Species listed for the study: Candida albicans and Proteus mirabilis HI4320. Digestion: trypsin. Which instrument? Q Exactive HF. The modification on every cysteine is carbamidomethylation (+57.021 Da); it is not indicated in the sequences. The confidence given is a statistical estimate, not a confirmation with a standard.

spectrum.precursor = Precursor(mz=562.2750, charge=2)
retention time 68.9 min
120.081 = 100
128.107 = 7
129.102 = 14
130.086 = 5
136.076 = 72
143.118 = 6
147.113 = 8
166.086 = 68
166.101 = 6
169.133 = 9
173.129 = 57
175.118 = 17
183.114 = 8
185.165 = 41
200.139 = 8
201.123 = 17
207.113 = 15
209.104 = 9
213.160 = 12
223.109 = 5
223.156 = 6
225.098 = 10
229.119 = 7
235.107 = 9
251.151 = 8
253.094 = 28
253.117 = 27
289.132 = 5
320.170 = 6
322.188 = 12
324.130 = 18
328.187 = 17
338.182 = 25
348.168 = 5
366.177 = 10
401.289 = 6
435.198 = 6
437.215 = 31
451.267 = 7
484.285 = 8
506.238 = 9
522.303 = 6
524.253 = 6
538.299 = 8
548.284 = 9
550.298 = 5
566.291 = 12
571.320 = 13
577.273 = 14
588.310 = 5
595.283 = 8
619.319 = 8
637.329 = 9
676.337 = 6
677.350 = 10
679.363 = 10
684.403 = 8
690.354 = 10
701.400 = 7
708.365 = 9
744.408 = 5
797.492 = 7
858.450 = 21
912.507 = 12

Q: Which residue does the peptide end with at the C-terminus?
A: F (phenylalanine).

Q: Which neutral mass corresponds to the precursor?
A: Take the m/z, subtract 1.00728, multiply what remains by 2, and you get 1122.535 Da.

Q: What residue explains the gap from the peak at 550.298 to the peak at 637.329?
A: The step is 87.031; serine (S) has residue mass 87.032 and matches it.

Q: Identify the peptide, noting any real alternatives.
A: IAHDISAYSF 99%

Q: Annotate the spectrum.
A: 166.09 [y(1)+], 253.12 [y(2)+], 322.19 [b(3)+], 437.22 [b(4)+], 550.30 [b(5)+], 637.33 [b(6)+], 708.37 [b(7)+], 235.11 [y(2)-H2O+], 619.32 [b(6)-H2O+], 690.35 [b(7)-H2O+], 522.30 [a(5)+], 324.13 [AHD internal], 366.18 [HDI internal], 120.08 [imm F], 136.08 [imm Y]